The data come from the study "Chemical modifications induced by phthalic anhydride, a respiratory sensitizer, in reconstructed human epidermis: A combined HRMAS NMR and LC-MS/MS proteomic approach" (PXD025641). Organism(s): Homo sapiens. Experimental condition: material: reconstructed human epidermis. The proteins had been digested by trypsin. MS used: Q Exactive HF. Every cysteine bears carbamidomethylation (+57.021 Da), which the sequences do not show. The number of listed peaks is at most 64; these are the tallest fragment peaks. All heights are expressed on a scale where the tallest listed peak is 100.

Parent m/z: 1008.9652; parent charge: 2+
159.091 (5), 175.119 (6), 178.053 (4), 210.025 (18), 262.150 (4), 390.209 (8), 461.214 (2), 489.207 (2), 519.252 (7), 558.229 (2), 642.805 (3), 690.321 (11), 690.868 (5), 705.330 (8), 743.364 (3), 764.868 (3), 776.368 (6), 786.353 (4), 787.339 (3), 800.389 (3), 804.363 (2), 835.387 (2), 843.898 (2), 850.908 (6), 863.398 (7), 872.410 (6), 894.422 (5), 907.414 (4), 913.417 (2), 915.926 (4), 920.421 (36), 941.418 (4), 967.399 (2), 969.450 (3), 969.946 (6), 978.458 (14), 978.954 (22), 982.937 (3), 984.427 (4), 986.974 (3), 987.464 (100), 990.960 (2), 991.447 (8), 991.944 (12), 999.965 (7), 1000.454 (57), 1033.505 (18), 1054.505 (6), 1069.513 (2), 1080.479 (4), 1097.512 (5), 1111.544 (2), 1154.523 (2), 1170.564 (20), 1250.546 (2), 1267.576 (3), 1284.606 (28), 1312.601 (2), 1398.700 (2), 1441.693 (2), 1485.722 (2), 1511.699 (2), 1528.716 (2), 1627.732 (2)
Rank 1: WSGSASR[Deamidated]NHLGSAWEQSR (prob. 0.90)
Modified residues: citrullination on R7
Monoisotopic mass: 2015.9198 Da
Cleavages seen: 17 of 17
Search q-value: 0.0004
Observed mass: 2015.916 Da
Residues the ladder does not order: none
Explained peaks: [(1000.454, "prec-NH3²⁺"), (920.421, "y8"), (1284.606, "y11"), (1170.564, "y10"), (1033.505, "y9"), (705.330, "y5"), (390.209, "y3"), (863.398, "y7"), (999.965, "prec-H2O²⁺"), (519.252, "y4"), (776.368, "y6"), (175.119, "y1"), (872.410, "y16²⁺"), (1097.512, "b10"), (159.091, "imm(W)"), (915.926, "y17²⁺"), (907.414, "y17-NH3²⁺"), (1080.479, "b10-NH3"), (984.427, "b9"), (262.150, "y2"), (764.868, "y13²⁺"), (642.805, "y11²⁺"), (1267.576, "y11-NH3"), (800.389, "y14²⁺"), (1528.716, "y13"), (489.207, "b5"), (967.399, "b9-NH3"), (835.387, "y15-NH3²⁺"), (1069.513, "a10"), (558.229, "b6-H2O"), (1312.601, "b13"), (461.214, "a5"), (1441.693, "y12"), (1511.699, "y13-NH3"), (1627.732, "b15"), (843.898, "y15²⁺"), (1154.523, "b11")]